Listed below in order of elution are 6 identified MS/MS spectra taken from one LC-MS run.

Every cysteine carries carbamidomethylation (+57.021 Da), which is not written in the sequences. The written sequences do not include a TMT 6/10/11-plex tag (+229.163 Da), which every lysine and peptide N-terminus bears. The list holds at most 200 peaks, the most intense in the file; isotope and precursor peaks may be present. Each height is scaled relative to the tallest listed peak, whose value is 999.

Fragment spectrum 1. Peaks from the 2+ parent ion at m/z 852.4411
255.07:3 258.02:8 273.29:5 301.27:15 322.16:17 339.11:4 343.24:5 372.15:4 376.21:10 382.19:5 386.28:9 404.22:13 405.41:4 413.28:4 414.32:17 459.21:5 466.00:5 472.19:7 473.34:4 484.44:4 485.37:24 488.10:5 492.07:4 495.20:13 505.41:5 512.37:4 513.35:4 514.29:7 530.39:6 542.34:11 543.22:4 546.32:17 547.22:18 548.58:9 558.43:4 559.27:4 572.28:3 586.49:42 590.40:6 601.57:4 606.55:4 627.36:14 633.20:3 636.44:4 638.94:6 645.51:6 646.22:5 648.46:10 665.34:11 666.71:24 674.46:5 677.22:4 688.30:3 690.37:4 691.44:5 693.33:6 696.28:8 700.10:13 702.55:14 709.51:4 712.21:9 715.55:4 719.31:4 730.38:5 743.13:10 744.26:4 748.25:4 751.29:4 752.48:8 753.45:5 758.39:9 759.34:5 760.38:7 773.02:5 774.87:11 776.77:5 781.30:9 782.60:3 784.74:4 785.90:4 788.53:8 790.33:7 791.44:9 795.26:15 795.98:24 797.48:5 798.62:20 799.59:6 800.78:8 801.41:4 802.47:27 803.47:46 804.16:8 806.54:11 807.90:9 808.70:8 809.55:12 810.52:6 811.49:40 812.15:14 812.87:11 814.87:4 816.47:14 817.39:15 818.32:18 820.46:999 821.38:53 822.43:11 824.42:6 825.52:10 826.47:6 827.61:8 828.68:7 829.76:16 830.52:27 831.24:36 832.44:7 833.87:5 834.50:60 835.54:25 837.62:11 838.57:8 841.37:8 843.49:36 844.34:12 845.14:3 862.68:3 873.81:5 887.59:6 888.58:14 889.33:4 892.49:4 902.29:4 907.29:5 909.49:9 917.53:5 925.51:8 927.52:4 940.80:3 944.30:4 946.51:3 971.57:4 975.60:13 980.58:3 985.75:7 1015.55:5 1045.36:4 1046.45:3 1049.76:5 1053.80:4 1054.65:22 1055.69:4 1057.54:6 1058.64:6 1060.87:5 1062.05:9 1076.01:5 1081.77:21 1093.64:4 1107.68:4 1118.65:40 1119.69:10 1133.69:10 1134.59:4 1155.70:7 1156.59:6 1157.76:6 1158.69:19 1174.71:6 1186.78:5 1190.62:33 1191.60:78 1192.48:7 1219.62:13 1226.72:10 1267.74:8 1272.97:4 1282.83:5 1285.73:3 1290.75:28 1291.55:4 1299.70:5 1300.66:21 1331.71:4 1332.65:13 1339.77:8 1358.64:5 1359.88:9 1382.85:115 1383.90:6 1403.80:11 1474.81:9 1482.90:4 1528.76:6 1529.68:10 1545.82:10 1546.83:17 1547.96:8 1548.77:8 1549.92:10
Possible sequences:
1. AIATPNQGVWDM[+15.9949]R (confidence 0.90)
Fragment assignments: 1118.65 (y9) | 1290.75 (y11 +AT) | 485.37 (b3 +AIA) | 586.49 (b4 +T) | 1081.77 (b9) | 1382.85 (b11 +WD) | 843.49 (parent-H2O++) | 1119.69 (y9 M+1) | 1383.90 (b11 M+1)

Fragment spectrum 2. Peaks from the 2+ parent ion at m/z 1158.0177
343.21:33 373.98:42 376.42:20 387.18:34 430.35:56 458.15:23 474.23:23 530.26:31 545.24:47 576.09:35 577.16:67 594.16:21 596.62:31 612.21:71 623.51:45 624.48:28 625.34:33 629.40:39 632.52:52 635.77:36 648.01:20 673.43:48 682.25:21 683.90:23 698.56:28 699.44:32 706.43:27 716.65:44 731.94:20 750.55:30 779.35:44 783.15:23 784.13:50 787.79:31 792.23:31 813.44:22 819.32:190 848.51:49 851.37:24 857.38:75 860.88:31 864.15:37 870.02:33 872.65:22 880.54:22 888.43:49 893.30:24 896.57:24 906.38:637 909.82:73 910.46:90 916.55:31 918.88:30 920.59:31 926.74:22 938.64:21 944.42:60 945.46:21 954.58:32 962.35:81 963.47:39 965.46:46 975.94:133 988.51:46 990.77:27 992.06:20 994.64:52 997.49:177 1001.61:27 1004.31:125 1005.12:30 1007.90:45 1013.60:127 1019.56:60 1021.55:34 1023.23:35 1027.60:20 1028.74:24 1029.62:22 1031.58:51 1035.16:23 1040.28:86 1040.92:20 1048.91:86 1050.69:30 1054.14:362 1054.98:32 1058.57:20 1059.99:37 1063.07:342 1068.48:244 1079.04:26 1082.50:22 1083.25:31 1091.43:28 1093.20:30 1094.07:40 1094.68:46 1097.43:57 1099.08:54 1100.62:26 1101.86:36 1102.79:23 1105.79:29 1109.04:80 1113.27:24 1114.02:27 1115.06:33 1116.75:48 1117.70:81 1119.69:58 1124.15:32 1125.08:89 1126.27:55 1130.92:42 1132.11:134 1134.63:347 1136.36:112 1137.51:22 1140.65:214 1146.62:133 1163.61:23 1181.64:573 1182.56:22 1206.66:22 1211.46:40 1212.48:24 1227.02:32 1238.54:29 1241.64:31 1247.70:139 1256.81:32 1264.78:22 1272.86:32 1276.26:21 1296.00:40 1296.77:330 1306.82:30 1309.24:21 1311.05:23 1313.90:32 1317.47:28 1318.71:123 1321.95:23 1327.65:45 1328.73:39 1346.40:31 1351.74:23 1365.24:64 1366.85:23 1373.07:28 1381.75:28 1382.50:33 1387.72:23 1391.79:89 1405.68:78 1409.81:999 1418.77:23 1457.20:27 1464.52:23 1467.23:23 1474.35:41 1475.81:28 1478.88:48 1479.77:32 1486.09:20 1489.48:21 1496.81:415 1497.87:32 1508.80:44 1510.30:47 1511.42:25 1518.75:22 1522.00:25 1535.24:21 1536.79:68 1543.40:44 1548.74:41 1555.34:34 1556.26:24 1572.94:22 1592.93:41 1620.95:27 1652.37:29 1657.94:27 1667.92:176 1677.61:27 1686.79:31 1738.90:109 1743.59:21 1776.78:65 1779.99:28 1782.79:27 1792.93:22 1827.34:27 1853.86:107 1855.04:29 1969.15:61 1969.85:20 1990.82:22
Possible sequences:
1. LSDSM[+15.9949]MSALDLSGNADDGVGD (confidence 0.90)
2. LSDSMM[+15.9949]SALDLSGNADDGVGD (confidence 0.05)
Localization is not certain.
Fragment assignments under the best match: 577.16 (y6) | 819.32 (y9 +GNA) | 906.38 (y10 +S) | 1019.56 (y11 +L) | 1134.63 (y12 +D) | 1247.70 (y13 +L) | 1318.71 (y14 +A) | 1405.68 (y15 +S) | 430.35 (b2 +LS) | 632.52 (b4 +DS) | 910.46 (b6 +M[+15.9949]M) | 997.49 (b7 +S) | 1068.48 (b8 +A) | 1181.64 (b9 +L) | 1296.77 (b10 +D) | 1409.81 (b11 +L) | 1496.81 (b12 +S) | 1667.92 (b14 +GN) | 1738.90 (b15 +A) | 1853.86 (b16 +D) | 888.43 (y10-H2O) | 1387.72 (y15-H2O) | 1518.75 (y16-H2O) | 1163.61 (b9-H2O) | 1391.79 (b11-H2O) | 1478.88 (b12-H2O) | 1182.56 (b9 M+1) | 1479.77 (b12-H2O M+1) | 1497.87 (b12 M+1) | 1855.04 (b16 M+1)

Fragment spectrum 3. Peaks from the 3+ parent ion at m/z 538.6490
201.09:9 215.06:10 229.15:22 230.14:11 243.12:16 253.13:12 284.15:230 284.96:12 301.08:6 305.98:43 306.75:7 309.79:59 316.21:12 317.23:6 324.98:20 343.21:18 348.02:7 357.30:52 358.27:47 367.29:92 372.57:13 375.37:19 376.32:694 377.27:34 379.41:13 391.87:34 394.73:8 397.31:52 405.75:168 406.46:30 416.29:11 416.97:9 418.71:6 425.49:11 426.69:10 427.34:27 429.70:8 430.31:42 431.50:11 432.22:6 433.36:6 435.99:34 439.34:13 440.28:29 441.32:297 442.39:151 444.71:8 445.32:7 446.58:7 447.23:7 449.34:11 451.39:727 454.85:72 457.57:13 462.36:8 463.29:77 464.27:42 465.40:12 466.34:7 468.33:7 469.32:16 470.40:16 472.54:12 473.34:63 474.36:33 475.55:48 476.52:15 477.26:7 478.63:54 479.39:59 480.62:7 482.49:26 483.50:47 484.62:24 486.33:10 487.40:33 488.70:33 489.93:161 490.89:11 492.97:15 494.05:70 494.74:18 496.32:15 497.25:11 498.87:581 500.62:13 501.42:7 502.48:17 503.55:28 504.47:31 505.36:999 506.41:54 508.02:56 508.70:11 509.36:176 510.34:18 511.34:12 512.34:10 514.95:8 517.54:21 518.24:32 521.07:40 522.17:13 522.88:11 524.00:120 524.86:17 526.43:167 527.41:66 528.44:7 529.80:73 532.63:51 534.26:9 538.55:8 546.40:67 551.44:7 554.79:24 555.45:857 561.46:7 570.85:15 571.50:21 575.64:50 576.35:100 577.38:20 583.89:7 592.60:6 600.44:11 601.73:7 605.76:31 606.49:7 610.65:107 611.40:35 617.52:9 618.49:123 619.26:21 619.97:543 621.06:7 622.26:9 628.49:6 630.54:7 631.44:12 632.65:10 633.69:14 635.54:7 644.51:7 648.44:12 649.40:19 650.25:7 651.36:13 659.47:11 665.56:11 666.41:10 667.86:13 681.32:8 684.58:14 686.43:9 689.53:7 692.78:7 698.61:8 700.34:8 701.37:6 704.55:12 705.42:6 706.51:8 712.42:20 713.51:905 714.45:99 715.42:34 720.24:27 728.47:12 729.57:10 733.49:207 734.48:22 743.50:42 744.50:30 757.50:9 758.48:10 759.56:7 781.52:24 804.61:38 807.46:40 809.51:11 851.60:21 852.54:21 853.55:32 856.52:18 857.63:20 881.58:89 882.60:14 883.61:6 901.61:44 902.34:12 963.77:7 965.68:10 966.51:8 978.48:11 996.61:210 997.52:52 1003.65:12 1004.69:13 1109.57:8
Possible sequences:
1. LSPWPADLEK (confidence 0.99)
Fragment assignments: 376.32 (y1 +K) | 505.36 (y2 +E) | 618.49 (y3 +L) | 733.49 (y4 +D) | 367.29 (y4++) | 804.61 (y5 +A) | 901.61 (y6 +P) | 451.39 (y6++) | 430.31 (b2 +LS) | 713.51 (b4 +PW) | 405.75 (b5++ +P) | 881.58 (b6 +A) | 441.32 (b6++) | 996.61 (b7 +D) | 498.87 (b7++) | 555.45 (b8++ +L) | 619.97 (b9++ +E) | 487.40 (y2-H2O) | 509.36 (b3-H2O) | 489.93 (b7-H2O++) | 377.27 (y1 M+1) | 431.50 (b2 M+1) | 506.41 (y2 M+1) | 510.34 (b3-H2O M+1) | 714.45 (b4 M+1) | 734.48 (y4 M+1) | 882.60 (b6 M+1) | 997.52 (b7 M+1)

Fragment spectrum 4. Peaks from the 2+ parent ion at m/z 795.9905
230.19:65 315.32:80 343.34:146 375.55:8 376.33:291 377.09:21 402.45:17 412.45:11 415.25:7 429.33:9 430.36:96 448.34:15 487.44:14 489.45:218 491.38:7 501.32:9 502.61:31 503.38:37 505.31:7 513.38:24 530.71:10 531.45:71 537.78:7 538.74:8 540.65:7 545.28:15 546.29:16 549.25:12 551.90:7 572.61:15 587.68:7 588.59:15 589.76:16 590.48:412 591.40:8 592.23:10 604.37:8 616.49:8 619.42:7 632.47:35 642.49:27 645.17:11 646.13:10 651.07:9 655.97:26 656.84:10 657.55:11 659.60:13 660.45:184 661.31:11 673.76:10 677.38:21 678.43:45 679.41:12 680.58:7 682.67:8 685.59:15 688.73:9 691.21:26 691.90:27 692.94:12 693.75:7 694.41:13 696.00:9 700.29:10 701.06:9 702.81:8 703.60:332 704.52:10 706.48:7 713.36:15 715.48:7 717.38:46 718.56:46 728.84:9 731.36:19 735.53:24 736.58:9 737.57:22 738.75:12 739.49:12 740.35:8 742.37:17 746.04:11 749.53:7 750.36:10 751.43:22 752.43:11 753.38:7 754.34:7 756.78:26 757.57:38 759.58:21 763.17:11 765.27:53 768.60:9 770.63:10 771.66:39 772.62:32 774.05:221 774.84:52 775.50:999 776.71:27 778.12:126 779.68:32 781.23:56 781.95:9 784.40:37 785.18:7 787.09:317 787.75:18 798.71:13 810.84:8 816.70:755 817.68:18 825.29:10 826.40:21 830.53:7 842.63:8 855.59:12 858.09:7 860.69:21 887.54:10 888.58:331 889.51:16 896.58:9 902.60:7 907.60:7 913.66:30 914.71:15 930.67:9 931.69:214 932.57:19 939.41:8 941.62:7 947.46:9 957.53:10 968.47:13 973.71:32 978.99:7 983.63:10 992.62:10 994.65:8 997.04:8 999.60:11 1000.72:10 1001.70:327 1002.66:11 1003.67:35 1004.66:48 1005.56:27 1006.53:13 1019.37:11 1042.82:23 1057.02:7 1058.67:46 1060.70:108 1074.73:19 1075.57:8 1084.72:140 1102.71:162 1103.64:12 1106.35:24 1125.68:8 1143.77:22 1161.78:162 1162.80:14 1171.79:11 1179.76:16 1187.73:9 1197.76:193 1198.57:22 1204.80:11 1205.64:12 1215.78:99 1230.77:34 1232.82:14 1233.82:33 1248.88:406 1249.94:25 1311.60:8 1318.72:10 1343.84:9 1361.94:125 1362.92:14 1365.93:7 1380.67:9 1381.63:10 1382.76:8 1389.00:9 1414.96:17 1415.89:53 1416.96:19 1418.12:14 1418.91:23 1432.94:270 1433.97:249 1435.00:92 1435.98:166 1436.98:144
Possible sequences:
1. LSTEDILTLK (confidence 0.99)
Fragment assignments: 376.33 (y1 +K) | 489.45 (y2 +L) | 590.48 (y3 +T) | 703.60 (y4 +L) | 816.70 (y5 +I) | 931.69 (y6 +D) | 1060.70 (y7 +E) | 1161.78 (y8 +T) | 1248.88 (y9 +S) | 343.34 (b1 +L) | 430.36 (b2 +S) | 531.45 (b3 +T) | 660.45 (b4 +E) | 775.50 (b5 +D) | 888.58 (b6 +I) | 1001.70 (b7 +L) | 1102.71 (b8 +T) | 1215.78 (b9 +L) | 913.66 (y6-H2O) | 1042.82 (y7-H2O) | 1143.77 (y8-H2O) | 1230.77 (y9-H2O) | 513.38 (b3-H2O) | 642.49 (b4-H2O) | 757.57 (b5-H2O) | 1084.72 (b8-H2O) | 1197.76 (b9-H2O) | 315.32 (a1) | 503.38 (a3) | 632.47 (a4) | 973.71 (a7) | 787.09 (parent-H2O++) | 591.40 (y3 M+1) | 661.31 (b4 M+1) | 704.52 (y4 M+1) | 817.68 (y5 M+1) | 889.51 (b6 M+1) | 914.71 (y6-H2O M+1) | 932.57 (y6 M+1) | 1002.66 (b7 M+1) | 1103.64 (b8 M+1) | 1162.80 (y8 M+1) | 1198.57 (b9-H2O M+1) | 1249.94 (y9 M+1)

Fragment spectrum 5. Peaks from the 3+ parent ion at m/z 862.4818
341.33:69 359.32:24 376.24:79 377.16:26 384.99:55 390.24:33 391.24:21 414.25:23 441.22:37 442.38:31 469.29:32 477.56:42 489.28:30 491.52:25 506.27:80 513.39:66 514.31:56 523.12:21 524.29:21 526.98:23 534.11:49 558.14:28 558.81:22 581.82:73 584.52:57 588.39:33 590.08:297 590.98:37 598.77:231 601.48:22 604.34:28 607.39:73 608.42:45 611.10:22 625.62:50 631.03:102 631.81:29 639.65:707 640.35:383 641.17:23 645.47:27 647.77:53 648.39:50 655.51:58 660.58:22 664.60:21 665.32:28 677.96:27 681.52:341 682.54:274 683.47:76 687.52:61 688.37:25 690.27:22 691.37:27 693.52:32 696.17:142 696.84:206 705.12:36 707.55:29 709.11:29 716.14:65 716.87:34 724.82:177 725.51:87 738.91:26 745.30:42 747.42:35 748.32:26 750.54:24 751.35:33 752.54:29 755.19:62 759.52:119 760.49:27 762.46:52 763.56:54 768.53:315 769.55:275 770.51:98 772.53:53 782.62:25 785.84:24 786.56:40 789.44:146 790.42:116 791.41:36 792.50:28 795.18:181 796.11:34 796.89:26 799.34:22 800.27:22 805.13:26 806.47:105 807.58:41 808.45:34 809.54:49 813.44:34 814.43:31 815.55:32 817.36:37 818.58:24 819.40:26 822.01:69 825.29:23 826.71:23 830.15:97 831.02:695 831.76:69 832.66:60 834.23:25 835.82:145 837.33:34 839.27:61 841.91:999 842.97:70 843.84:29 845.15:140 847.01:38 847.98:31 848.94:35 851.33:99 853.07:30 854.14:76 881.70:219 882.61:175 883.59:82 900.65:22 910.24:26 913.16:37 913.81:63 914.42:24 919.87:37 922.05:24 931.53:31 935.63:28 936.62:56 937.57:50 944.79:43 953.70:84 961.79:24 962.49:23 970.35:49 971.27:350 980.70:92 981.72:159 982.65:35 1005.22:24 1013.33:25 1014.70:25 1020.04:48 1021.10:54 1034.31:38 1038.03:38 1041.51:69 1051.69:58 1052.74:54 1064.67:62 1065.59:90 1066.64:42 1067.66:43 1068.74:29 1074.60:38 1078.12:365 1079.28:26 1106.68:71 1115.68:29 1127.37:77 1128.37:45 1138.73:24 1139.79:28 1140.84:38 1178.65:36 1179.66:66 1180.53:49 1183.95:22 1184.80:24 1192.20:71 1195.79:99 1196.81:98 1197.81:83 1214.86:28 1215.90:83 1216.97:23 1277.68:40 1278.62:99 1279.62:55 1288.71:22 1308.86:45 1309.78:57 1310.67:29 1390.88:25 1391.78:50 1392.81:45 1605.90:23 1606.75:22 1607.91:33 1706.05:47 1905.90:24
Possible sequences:
1. EM[+15.9949]PSVFQNVLGSAVLSPAHK (confidence 0.99)
Fragment assignments: 376.24 (y1 +K) | 513.39 (y2 +H) | 584.52 (y3 +A) | 681.52 (y4 +P) | 768.53 (y5 +S) | 881.70 (y6 +L) | 980.70 (y7 +V) | 1051.69 (y8 +A) | 1138.73 (y9 +S) | 1195.79 (y10 +G) | 598.77 (y10++) | 1308.86 (y11 +L) | 506.27 (b2 +EM[+15.9949]) | 789.44 (b5 +PSV) | 936.62 (b6 +F) | 1064.67 (b7 +Q) | 1178.65 (b8 +N) | 1277.68 (b9 +V) | 639.65 (b9++) | 696.17 (b10++ +L) | 724.82 (b11++ +G) | 1605.90 (b13 +SA) | 377.16 (y1 M+1) | 1606.75 (b13 M+1)

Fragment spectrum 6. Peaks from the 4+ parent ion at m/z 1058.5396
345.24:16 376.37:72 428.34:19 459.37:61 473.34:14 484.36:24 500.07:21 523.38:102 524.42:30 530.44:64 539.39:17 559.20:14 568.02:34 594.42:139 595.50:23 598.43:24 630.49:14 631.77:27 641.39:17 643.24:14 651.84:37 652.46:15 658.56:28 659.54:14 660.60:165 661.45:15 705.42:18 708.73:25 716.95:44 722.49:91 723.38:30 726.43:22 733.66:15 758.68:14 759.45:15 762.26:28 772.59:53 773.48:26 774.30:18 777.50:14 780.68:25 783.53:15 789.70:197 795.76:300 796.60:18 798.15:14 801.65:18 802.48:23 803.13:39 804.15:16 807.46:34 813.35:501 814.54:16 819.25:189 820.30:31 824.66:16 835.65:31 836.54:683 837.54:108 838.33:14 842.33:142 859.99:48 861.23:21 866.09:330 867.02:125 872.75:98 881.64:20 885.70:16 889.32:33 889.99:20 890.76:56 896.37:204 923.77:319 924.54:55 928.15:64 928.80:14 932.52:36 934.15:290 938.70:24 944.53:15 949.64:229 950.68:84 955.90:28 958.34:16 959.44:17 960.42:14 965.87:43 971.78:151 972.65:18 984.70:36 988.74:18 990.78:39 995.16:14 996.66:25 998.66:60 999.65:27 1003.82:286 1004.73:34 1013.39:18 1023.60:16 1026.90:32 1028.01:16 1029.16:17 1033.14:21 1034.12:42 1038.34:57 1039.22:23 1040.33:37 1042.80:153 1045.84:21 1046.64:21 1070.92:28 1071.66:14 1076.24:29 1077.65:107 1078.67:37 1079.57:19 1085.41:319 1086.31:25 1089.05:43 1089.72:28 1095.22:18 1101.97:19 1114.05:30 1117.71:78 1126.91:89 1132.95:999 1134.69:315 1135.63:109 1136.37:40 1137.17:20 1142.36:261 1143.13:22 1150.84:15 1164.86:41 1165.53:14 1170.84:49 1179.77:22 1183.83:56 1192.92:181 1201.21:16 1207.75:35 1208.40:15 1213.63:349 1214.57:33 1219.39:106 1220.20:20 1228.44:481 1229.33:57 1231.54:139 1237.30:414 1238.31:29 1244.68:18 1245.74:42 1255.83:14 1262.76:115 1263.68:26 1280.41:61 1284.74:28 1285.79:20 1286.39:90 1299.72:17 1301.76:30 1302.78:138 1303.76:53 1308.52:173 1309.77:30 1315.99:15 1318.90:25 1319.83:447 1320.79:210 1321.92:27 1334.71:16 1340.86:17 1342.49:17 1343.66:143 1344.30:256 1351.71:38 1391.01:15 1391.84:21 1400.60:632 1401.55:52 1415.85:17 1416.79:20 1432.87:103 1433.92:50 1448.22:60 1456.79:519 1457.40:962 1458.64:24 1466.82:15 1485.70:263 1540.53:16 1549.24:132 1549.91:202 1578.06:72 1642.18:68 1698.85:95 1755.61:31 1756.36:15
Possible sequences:
1. VVPENLGLQEGTHELCYNTACALIGQGQLNQAM[+15.9949]K (confidence 0.99)
Fragment assignments: 376.37 (y1 +K) | 523.38 (y2 +M[+15.9949]) | 594.42 (y3 +A) | 722.49 (y4 +Q) | 836.54 (y5 +N) | 949.64 (y6 +L) | 1077.65 (y7 +Q) | 1134.69 (y8 +G) | 1262.76 (y9 +Q) | 1319.83 (y10 +G) | 660.60 (y10++) | 1432.87 (y11 +I) | 938.70 (b7) | 1179.77 (b9 +LQ) | 923.77 (b15++) | 1003.82 (b16++ +C) | 1085.41 (b17++ +Y) | 1142.36 (b18++ +N) | 1192.92 (b19++ +T) | 1228.44 (b20++ +A) | 1308.52 (b21++ +C) | 1343.66 (b22++ +A) | 1400.60 (b23++ +L) | 1456.79 (b24++ +I) | 1485.70 (b25++ +G) | 1549.24 (b26++ +Q) | 1755.61 (b30++) | 1302.78 (y10-NH3) | 1219.39 (b20-H2O++) | 524.42 (y2 M+1) | 595.50 (y3 M+1) | 723.38 (y4 M+1) | 837.54 (y5 M+1) | 950.68 (y6 M+1) | 1078.67 (y7 M+1) | 1135.63 (y8 M+1) | 1263.68 (y9 M+1) | 1303.76 (y10-NH3 M+1) | 1320.79 (y10 M+1)

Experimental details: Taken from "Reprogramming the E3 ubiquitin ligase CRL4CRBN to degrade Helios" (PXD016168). Organism(s): Homo sapiens. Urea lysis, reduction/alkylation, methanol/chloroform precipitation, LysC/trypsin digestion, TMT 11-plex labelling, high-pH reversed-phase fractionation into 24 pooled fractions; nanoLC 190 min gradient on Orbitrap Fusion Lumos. Sample conditions: run type: fraction series; strain: Jurkat; material: cells; health: T-cell acute lymphoblastic leukemia cell line; time: 4 hours; tmt channels: vehicle (DMSO) x3, ALV1 1 µM, ALV2 1 µM; fraction: 19. Digestion was done with trypsin. The measurements used Orbitrap Fusion Lumos as the mass spectrometer and CID for fragmentation. Fragment m/z values are accurate only to about 0.5.